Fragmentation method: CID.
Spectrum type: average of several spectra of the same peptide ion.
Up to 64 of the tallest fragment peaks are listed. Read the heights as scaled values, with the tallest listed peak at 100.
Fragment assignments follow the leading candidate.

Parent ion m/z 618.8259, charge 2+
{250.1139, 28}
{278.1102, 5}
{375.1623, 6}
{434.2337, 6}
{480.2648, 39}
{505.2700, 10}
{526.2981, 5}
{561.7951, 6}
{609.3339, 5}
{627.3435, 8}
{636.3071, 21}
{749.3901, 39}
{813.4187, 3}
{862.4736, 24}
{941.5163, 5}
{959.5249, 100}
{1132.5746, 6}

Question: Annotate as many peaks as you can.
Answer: 434.23 [y3 +TWK], 505.27 [y4 +A], 636.31 [y5 +M], 749.39 [y6 +L], 862.47 [y7 +L], 959.52 [y8 +P], 480.26 [y8(2+)], 561.80 [y9(2+) +Y], 278.11 [b2 +NY], 375.16 [b3 +P], 941.52 [y8-18], 250.11 [a2], 526.30 [internal PLLMA], 627.34 [internal PLLMAT]

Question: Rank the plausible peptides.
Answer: NYPLLMATWK, probability 99%

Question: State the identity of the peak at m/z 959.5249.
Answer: The signal at m/z 959.5249 corresponds to y8, namely the last 8 residues (PLLMATWK), charge 1+.

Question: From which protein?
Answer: Aminoaldehyde dehydrogenase 2 (AMADH2, C6KEM4), residues 164 to 173; it is shared, with other genes numbering 2.